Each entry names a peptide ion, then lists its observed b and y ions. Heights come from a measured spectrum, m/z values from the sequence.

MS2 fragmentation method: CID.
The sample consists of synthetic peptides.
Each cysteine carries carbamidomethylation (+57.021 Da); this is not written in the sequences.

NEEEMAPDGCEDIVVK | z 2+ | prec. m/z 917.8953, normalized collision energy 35
peak 345.250 / 0.02 y3; peak 373.135 / 0.02 b3; peak 458.334 / 0.01 y4; peak 460.231 / 0.01 y8^2; peak 502.178 / 0.04 b4; peak 517.745 / 0.01 y9^2;
peak 566.271 / 0.01 y10^2; peak 573.361 / 0.02 y5; peak 601.790 / 0.01 y11^2; peak 633.218 / 0.06 b5; peak 667.310 / 0.01 y12^2; peak 702.403 / 0.01 y6;
peak 704.256 / 0.22 b6; peak 731.831 / 0.01 y13^2; peak 796.353 / 0.03 y14^2; peak 801.308 / 0.01 b7; peak 860.874 / 0.01 y15^2; peak 862.434 / 0.01 y7;
peak 919.455 / 0.01 y8; peak 973.357 / 0.01 b9; peak 1034.482 / 0.01 y9; peak 1131.535 / 1.00 y10; peak 1202.572 / 0.25 y11; peak 1262.430 / 0.01 b11;
peak 1333.613 / 0.08 y12; peak 1377.457 / 0.01 b12; peak 1462.655 / 0.04 y13; peak 1490.541 / 0.04 b13; peak 1589.609 / 0.04 b14; peak 1591.698 / 0.01 y14;
peak 1688.678 / 0.04 b15

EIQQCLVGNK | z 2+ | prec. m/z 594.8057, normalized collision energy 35
peak 243.134 / 0.04 b2; peak 261.156 / 0.08 y2; peak 318.177 / 1.00 y3; peak 345.684 / 0.01 y6^2; peak 371.193 / 0.06 b3; peak 409.713 / 0.03 y7^2;
peak 417.246 / 0.48 y4; peak 473.742 / 0.55 y8^2; peak 499.251 / 0.04 b4; peak 530.284 / 0.19 y9^2; peak 530.330 / 0.19 y5; peak 659.282 / 0.03 b5;
peak 690.360 / 0.44 y6; peak 772.366 / 0.11 b6; peak 818.419 / 0.46 y7; peak 871.434 / 0.36 b7; peak 928.456 / 0.05 b8; peak 946.477 / 0.18 y8;
peak 1042.499 / 0.06 b9; peak 1059.562 / 0.01 y9

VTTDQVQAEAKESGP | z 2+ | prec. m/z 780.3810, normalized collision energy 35
peak 260.124 / 0.09 y3; peak 302.171 / 0.01 b3; peak 359.174 / 0.01 y7^2; peak 389.167 / 0.08 y4; peak 417.198 / 0.10 b4; peak 508.256 / 0.01 y10^2;
peak 517.262 / 0.90 y5; peak 545.257 / 0.23 b5; peak 572.286 / 0.11 y11^2; peak 586.301 / 0.02 b11^2; peak 588.299 / 0.92 y6; peak 629.799 / 0.03 y12^2;
peak 644.325 / 0.47 b6; peak 650.823 / 0.10 b12^2; peak 680.323 / 0.22 y13^2; peak 694.339 / 0.53 b13^2; peak 717.341 / 0.68 y7; peak 722.849 / 1.00 b14^2;
peak 730.847 / 0.06 y14^2; peak 772.384 / 0.10 b7; peak 788.378 / 0.50 y8; peak 843.421 / 0.33 b8; peak 916.437 / 0.83 y9; peak 972.463 / 0.46 b9;
peak 1015.505 / 0.46 y10; peak 1043.500 / 0.53 b10; peak 1143.564 / 0.18 y11; peak 1171.595 / 0.22 b11; peak 1258.591 / 0.10 y12; peak 1300.638 / 0.56 b12;
peak 1359.639 / 0.07 y13; peak 1387.670 / 0.59 b13; peak 1444.691 / 0.36 b14; peak 1460.686 / 0.01 y14

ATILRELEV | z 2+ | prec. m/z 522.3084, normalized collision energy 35
peak 173.092 / 0.04 b2; peak 247.129 / 0.14 y2; peak 278.184 / 0.01 b5^2; peak 286.176 / 0.04 b3; peak 323.182 / 0.01 y5^2; peak 360.213 / 0.02 y3;
peak 399.248 / 0.10 b7^2; peak 399.260 / 0.10 b4; peak 436.266 / 0.35 y7^2; peak 463.769 / 1.00 b8^2; peak 486.790 / 0.04 y8^2; peak 489.255 / 0.06 y4;
peak 555.361 / 0.09 b5; peak 645.357 / 0.19 y5; peak 684.404 / 0.06 b6; peak 758.441 / 0.19 y6; peak 797.488 / 0.69 b7; peak 871.525 / 0.15 y7;
peak 926.531 / 0.36 b8